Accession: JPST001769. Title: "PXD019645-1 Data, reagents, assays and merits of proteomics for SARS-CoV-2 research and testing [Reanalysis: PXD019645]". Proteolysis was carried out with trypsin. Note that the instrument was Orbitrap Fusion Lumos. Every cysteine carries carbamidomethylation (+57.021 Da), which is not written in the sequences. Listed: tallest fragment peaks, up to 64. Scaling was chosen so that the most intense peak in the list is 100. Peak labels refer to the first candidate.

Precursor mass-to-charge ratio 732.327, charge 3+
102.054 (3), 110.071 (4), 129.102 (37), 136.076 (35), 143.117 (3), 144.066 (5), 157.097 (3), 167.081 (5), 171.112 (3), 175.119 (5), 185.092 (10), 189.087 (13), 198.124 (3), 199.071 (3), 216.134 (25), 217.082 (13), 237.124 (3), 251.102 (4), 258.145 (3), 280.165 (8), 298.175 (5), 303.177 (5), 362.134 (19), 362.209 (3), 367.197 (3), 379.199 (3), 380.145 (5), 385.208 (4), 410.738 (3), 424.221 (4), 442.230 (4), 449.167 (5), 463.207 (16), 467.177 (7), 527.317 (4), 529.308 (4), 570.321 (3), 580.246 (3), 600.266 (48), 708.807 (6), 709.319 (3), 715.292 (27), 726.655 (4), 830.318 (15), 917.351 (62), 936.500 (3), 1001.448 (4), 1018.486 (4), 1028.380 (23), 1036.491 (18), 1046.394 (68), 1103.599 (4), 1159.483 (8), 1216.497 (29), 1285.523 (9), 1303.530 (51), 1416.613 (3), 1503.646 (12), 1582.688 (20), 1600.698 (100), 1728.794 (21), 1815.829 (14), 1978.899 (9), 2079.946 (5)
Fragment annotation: 175.119 = y1; 303.177 = y2; 463.207 = y3; 600.266 = y4; 715.292 = y5; 830.318 = y6; 917.351 = y7; 1046.394 = y8; 1159.483 = y9; 580.246 = y9(2+); 1216.497 = y10; 1303.530 = y11; 1416.613 = y12; 708.807 = y12(2+); 1503.646 = y13; 1600.698 = y14; 1728.794 = y15; 1815.829 = y16; 1978.899 = y17; 2079.946 = y18; 217.082 = b2; 380.145 = b3; 467.177 = b4; 1036.491 = b10; 1028.380 = y8-H2O; 1285.523 = y11-H2O; 1582.688 = y14-H2O; 199.071 = b2-H2O; 362.134 = b3-H2O; 449.167 = b4-H2O; 1018.486 = b10-H2O; 189.087 = a2; 726.655 = parent-NH3(3+); 143.117 = internal GI-CO; 157.097 = internal PS-CO; 167.081 = internal PS-H2O; 171.112 = internal GI; 185.092 = internal PS; 198.124 = internal SK-H2O; 216.134 = internal SK; 251.102 = internal YS; 258.145 = internal ISG; 280.165 = internal PSI-H2O; 298.175 = internal PSI; 379.199 = internal YSK; 385.208 = internal PSIS; 442.230 = internal PSISG; 102.054 = imm. E; 110.071 = imm. H; 136.076 = imm. Y
Shortlist:
#1 DTYSKPSISGIESDDHCQR (99%)
Modifications: only the fixed ones; Elemental formula: C89H139N27O36S; Monoisotopic mass: 2193.9597 Da; Matched intensity: 90%; Backbone bonds with an ion: 18 of 18; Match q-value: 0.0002; Observed mass: 2193.959 Da